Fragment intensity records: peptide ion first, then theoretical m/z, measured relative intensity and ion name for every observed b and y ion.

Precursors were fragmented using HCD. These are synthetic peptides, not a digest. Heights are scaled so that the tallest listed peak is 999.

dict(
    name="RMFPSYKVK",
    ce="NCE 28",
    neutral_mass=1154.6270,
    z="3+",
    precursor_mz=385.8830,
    ms2=[(147.1128, 70, "y1"), (246.1812, 100, "y2"), (266.6387, 10, "b4(2+)"), (269.1734, 20, "y4(2+)"), (288.1489, 420, "b2"), (361.2158, 110, "y6(2+)"), (374.2762, 110, "y3"), (435.2173, 999, "b3"), (505.2680, 30, "b8(2+)"), (537.3395, 200, "y4"), (619.3021, 100, "b5"), (624.3715, 300, "y5"), (721.4243, 120, "y6"), (782.3654, 50, "b6")]
)

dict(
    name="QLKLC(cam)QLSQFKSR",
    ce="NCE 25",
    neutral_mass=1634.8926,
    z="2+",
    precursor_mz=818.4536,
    ms2=[(175.1190, 200, "y1"), (242.1499, 210, "b2"), (262.1510, 460, "y2"), (370.2449, 160, "b3"), (390.2459, 230, "y3"), (483.3289, 340, "b4"), (537.3143, 180, "y4"), (633.8348, 160, "y10(2+)"), (643.3596, 100, "b5"), (665.3729, 110, "y5"), (697.8823, 959, "y11(2+)"), (752.4050, 380, "y6"), (865.4890, 210, "y7"), (993.5476, 320, "y8"), (1153.5782, 999, "y9"), (1266.6624, 969, "y10"), (1374.7562, 160, "b11"), (1394.7573, 250, "y11")]
)

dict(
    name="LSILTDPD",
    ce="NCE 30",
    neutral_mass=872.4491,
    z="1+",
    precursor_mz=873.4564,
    ms2=[(201.1234, 317, "b2"), (231.0975, 999, "y2"), (314.2074, 576, "b3"), (346.1245, 235, "y3"), (427.2915, 188, "b4"), (528.3392, 94, "b5"), (560.2562, 47, "y5"), (643.3661, 141, "b6")]
)

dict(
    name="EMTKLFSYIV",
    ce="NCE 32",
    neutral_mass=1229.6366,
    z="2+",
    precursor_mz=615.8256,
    ms2=[(118.0863, 569, "y1"), (231.1703, 839, "y2"), (261.0904, 110, "b2"), (603.3171, 160, "b5"), (741.4182, 120, "y6"), (750.3855, 180, "b6"), (837.4175, 360, "b7"), (970.5608, 130, "y8"), (1000.4808, 999, "b8")]
)

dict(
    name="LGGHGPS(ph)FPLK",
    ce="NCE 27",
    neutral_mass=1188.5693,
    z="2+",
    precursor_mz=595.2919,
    ms2=[(147.1128, 709, "y1"), (260.1969, 180, "y2"), (357.2496, 999, "y3"), (365.1932, 769, "b4"), (422.2146, 559, "b5"), (481.7284, 350, "y8(2+)"), (504.3181, 500, "y4"), (510.2391, 250, "y9(2+)"), (538.7499, 400, "y10(2+)"), (825.3906, 470, "y7"), (1043.4711, 290, "b10")]
)

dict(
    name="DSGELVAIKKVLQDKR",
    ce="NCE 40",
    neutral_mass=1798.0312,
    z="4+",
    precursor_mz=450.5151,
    ms2=[(175.1190, 320, "y1"), (203.0663, 130, "b2"), (303.2139, 999, "y2"), (330.1954, 20, "y5(2+)"), (376.5801, 20, "y9(3+)"), (379.7296, 20, "y6(2+)"), (389.1303, 20, "b4"), (400.2592, 80, "y10(3+)"), (418.2408, 80, "y3"), (433.2820, 80, "y11(3+)"), (443.7771, 110, "y7(2+)"), (457.2531, 30, "b9(2+)"), (470.9767, 10, "y12(3+)"), (507.8246, 270, "y8(2+)"), (546.2994, 130, "y4"), (564.3666, 100, "y9(2+)"), (599.8851, 250, "y10(2+)"), (649.4194, 140, "y11(2+)"), (659.3835, 250, "y5"), (705.9614, 30, "y12(2+)"), (758.4519, 290, "y6"), (886.5469, 300, "y7"), (1014.6418, 100, "y8"), (1127.7260, 20, "y9"), (1198.7631, 10, "y10")]
)

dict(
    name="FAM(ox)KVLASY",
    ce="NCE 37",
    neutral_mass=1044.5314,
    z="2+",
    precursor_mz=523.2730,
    ms2=[(182.0812, 999, "y1"), (219.1128, 160, "b2"), (269.1132, 460, "y2"), (366.1482, 130, "b3"), (494.2432, 70, "b4"), (593.3116, 100, "b5"), (680.3978, 40, "y6"), (706.3956, 70, "b6"), (777.4327, 30, "b7"), (827.4332, 30, "y7")]
)

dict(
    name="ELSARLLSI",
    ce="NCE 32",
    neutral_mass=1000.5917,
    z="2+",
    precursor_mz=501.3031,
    ms2=[(132.1019, 270, "y1"), (219.1339, 450, "y2"), (243.1339, 70, "b2"), (557.3042, 40, "b5"), (601.4032, 70, "y5"), (670.3882, 60, "b6"), (672.4403, 120, "y6"), (759.4723, 999, "y7"), (783.4723, 140, "b7"), (870.5043, 80, "b8"), (872.5564, 40, "y8")]
)

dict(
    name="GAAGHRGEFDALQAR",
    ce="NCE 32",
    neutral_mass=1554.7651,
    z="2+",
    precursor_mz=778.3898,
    ms2=[(175.1190, 111, "y1"), (535.2441, 111, "b11(2+)"), (558.3358, 555, "y5"), (714.3605, 999, "y13(2+)"), (998.4438, 555, "b10"), (1006.4952, 222, "y9")]
)

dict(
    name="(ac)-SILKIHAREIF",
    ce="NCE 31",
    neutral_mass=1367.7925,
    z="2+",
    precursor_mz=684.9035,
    ms2=[(166.0863, 30, "y1"), (243.1339, 370, "b2"), (279.1703, 20, "y2"), (356.2180, 340, "b3"), (386.7086, 50, "y6(2+)"), (443.2507, 30, "y7(2+)"), (481.3007, 130, "b8(2+)"), (484.3130, 50, "b4"), (507.2982, 290, "y8(2+)"), (545.8220, 400, "b9(2+)"), (563.8402, 260, "y9(2+)"), (597.3970, 270, "b5"), (602.3641, 679, "b10(2+)"), (620.3823, 90, "y10(2+)"), (635.3511, 340, "y5"), (734.4559, 90, "b6"), (772.4100, 999, "y6"), (805.4930, 40, "b7"), (885.4941, 909, "y7"), (961.5942, 40, "b8"), (1013.5891, 500, "y8"), (1090.6367, 20, "b9"), (1126.6731, 140, "y9")]
)

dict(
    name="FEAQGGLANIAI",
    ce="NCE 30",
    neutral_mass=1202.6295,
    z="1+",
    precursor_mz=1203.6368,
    ms2=[(277.1183, 919, "b2"), (348.1554, 769, "b3"), (476.2140, 370, "b4"), (590.2569, 370, "b6"), (703.3409, 839, "b7"), (774.3781, 949, "b8"), (888.4210, 959, "b9"), (1001.5051, 999, "b10")]
)